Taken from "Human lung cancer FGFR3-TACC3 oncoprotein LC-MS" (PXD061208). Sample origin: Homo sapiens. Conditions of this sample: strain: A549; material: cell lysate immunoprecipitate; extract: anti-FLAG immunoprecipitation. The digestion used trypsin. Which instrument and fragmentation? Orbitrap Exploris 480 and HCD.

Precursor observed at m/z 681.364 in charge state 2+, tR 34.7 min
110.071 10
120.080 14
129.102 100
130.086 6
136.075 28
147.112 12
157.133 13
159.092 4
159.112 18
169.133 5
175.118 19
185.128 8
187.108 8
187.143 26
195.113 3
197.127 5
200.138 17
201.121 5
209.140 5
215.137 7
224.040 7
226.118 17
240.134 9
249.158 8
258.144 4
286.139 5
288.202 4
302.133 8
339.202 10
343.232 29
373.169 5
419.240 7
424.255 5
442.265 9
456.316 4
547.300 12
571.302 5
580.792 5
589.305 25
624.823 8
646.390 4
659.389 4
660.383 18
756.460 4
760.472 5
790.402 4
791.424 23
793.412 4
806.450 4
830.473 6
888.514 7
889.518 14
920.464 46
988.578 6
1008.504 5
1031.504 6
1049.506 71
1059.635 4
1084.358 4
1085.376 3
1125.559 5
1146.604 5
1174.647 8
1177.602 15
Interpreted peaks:
175.118 → y1
288.202 → y2
419.240 → y3
547.300 → y4
660.383 → y5
791.424 → y6
920.464 → y7
1049.506 → y8
1177.602 → y9
589.305 → y9(2+)
624.823 → y10(2+)
185.128 → b2
442.265 → b4
571.302 → b5
1031.504 → y8-H2O
580.792 → y9-NH3(2+)
424.255 → b4-H2O
157.133 → a2
Possible identities: {"LAKEEMLQMIR": 0.99}
Mods: none; Cleavages seen: 10 of 10; Source protein: SWI/SNF-related matrix-associated actin-dependent regulator of chromatin subfamily A member 1 (SMARCA1, P28370); Residues: 648-658; Taxon: Homo sapiens; Neutral mass: 1360.713 Da; Residues whose order the peaks leave open: none